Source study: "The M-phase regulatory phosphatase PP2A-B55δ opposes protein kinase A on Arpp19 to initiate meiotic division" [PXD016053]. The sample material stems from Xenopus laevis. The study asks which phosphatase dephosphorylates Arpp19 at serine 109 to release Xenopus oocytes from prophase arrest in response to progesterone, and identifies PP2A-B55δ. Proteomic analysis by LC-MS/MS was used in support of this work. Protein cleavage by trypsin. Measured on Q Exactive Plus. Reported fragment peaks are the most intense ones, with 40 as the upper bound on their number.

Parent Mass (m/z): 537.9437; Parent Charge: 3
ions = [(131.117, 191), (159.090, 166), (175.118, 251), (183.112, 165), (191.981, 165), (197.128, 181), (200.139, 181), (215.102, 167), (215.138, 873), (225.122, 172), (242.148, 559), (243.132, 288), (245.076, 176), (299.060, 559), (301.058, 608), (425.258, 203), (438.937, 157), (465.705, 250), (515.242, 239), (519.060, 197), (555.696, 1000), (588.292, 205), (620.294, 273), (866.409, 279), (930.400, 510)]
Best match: ELLQVVDENM(+15.99)HLR
Conf.: highly likely
Modifications: oxidation on M10 | Molecular formula: C68H114N20O23S | Bonds covered: 5 of 12 | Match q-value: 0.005 | Neutral mass: 1610.809 Da
Interpreted peaks: y1 at 175.118 | y3 at 425.258 | y7 at 930.400 | y7(2+) at 465.705 | y8(2+) at 515.242 | b2 at 243.132 | y7-CH4SO at 866.409 | b2-H2O at 225.122 | a2 at 215.138